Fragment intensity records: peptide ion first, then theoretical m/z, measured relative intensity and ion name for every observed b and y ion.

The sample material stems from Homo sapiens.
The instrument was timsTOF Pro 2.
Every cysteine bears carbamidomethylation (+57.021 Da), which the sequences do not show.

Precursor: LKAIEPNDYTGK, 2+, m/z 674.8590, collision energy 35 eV
242.186(77) b2
313.223(73) b3
426.307(48) b4
555.350(49) b5
794.368(100) y7
881.473(38) b8
1036.495(30) y9
1044.536(12) b9
1107.532(55) y10

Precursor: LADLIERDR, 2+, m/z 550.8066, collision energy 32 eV
300.155(94) b3
413.239(100) b4
446.247(56) y3
526.324(99) b5
688.374(40) y5
801.458(54) y6
926.494(78) b8
987.522(36) y8

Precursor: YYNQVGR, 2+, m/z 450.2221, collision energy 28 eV
327.134(25) b2
331.209(41) y3
459.267(33) y4
573.310(100) y5
736.374(47) y6

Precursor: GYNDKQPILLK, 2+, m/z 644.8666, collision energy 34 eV
578.257(68) b5
583.418(100) y5
706.315(69) b6
1029.536(53) b9
1068.641(23) y9

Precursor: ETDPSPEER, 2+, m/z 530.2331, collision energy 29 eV
231.098(44) b2
304.162(69) y2
433.204(23) y3
530.257(60) y4
617.289(72) y5
627.262(44) b6
714.342(90) y6
829.369(100) y7

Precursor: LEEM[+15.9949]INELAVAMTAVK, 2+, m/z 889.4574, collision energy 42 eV
372.177(48) b3
418.266(36) y4
519.212(23) b4
549.307(21) y5
620.344(36) y6
632.296(41) b5
719.412(37) y7
746.339(19) b6
790.449(100) y8
1032.576(49) y10
1146.619(66) y11
1158.571(31) b10

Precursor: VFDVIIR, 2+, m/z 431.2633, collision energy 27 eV
247.144(29) b2
288.203(36) y2
362.171(35) b3
401.287(48) y3
500.355(40) y4
615.382(67) y5
762.451(100) y6

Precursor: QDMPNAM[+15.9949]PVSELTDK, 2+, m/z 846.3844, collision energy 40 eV
244.093(46) b2
363.187(14) y3
375.133(60) b3
472.186(44) b4
692.346(23) y6
804.302(71) b7
888.467(100) y8
1035.503(23) y9
1106.540(31) y10
1216.497(65) b11
1317.635(23) y12
1448.676(22) y13

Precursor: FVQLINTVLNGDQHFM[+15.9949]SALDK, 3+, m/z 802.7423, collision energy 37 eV
375.203(68) b3
488.287(68) b4
533.293(54) y5
546.761(99) y9²⁺
601.371(91) b5
846.406(64) y15²⁺
903.428(78) y16²⁺
959.970(34) y17²⁺
964.456(37) y8
1016.501(100) b18²⁺
1016.512(70) y18²⁺
1073.043(90) b19²⁺
1080.541(66) y19²⁺
1092.514(46) y9

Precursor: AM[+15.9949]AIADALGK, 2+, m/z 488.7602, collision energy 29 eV
317.218(88) y3
388.255(51) y4
403.201(95) b4
503.282(73) y5
574.320(49) y6
589.265(54) b6
687.404(59) y7
758.441(100) y8

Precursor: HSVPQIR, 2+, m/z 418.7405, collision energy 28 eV
324.167(70) b3
513.314(80) y4
612.383(94) y5
662.362(55) b6
699.415(100) y6

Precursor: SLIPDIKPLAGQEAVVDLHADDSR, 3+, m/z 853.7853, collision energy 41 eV
262.151(42) y2
314.207(61) b3
350.654(87) y6²⁺
563.242(63) y5
766.938(79) b15²⁺
813.385(15) y7
928.412(38) y8
1027.480(35) y9
1048.640(54) b10
1123.574(32) y21²⁺
1126.549(49) y10
1149.602(100) b22²⁺
1197.586(41) y11
1433.800(31) b14
1511.708(44) y14